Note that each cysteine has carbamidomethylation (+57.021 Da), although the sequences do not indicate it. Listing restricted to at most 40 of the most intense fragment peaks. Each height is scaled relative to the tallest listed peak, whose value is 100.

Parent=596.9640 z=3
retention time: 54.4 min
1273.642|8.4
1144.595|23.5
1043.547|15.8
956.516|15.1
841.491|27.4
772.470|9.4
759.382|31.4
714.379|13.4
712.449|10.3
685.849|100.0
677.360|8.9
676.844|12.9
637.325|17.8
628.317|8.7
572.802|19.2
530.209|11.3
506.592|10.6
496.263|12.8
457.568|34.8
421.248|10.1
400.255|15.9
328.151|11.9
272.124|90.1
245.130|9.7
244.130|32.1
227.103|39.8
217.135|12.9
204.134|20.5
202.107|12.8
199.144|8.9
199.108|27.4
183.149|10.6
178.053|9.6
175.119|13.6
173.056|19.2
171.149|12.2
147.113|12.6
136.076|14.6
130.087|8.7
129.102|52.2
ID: DGVFPETSN(deam)EGRVPVGK, 99%
Molecular formula: C77H121N21O28 | Explained intensity: 81% | Backbone bonds with an ion: 12 of 16 | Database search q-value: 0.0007 | Organism: Ectocarpus siliculosus | Measured neutral mass: 1787.870 Da | Order not fixed by the main ion series: D1-G2, G11-V13, P14-V15
Ion assignments: y1-H2O = 129.102; y1-NH3 = 130.087; y1 = 147.113; b2 = 173.056; int PE-CO = 199.108; y2 = 204.134; int FP-CO = 217.135; int PE = 227.103; a3 = 244.130; int FP = 245.130; b3 = 272.124; int PET = 328.151; y4 = 400.255; y8^2 = 421.248; y14^3 = 506.592; int PETSN(deam) = 530.209; y11^2 = 572.802; y12-H2O^2 = 628.317; y12^2 = 637.325; y13-H2O^2 = 676.844; y13^2 = 685.849; y7 = 712.449; y14^2 = 759.382; y8 = 841.491; y9 = 956.516; y10 = 1043.547; y11 = 1144.595; y12 = 1273.642

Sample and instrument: The sample was obtained from Ectocarpus siliculosus. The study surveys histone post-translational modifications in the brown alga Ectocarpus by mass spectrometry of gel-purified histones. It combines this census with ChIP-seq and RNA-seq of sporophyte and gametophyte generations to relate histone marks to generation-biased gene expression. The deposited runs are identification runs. Histones acid-extracted from isolated nuclei, TCA-precipitated, separated on 14% SDS-PAGE; bands excised and digested with trypsin/LysC (or chymotrypsin, ArgC, elastase); nanoLC-MS/MS on Q Exactive HF-X or TripleTOF 6600, Mascot search. Recorded for this sample: strain: Ec32; material: histones from isolated nuclei; extract: acid-extracted histones, SDS-PAGE gel band, protease digest. Proteins were digested with trypsin. Peptides were fragmented with HCD and the spectra were recorded on Q Exactive HF-X.